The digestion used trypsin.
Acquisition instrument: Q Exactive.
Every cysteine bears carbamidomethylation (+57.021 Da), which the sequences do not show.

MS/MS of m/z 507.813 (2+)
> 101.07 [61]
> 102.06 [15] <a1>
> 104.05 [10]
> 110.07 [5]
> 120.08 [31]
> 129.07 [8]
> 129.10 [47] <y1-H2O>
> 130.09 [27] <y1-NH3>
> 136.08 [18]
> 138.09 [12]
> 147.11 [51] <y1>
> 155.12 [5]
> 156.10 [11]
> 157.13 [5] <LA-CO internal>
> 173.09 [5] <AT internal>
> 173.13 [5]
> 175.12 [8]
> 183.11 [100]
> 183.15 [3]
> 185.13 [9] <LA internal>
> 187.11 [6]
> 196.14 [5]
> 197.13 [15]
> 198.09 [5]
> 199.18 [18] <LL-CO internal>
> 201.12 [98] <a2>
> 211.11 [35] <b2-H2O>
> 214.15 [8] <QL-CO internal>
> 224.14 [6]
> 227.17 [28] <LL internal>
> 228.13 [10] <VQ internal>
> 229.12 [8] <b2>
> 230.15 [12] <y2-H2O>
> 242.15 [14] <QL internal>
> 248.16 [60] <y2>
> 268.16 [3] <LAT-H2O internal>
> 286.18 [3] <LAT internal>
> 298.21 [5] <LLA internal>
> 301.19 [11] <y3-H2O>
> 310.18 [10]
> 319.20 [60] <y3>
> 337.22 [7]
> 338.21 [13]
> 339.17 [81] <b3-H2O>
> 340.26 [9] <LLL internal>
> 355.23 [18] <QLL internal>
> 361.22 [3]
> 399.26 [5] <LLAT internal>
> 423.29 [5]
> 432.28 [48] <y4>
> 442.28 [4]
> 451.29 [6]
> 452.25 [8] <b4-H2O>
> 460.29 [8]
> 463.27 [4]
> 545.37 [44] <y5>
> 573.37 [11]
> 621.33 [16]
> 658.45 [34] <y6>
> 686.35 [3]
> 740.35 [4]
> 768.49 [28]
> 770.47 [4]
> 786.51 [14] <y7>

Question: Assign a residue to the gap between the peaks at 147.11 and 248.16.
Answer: With a residue mass of 101.05, threonine (T) matches the gap of 101.05.

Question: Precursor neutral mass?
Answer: Using (m/z − 1.00728) × 2, the mass is 1013.611 Da.

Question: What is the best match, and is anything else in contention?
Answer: EVQLLLATK
Match confidence: secure, 99%
Probably mixed in: KLGDPNDPLLVSVR (3+), giving 175.12 (y1) | 361.22 (y3) | 460.29 (y4) | 573.37 (y5) | 740.35 (b7)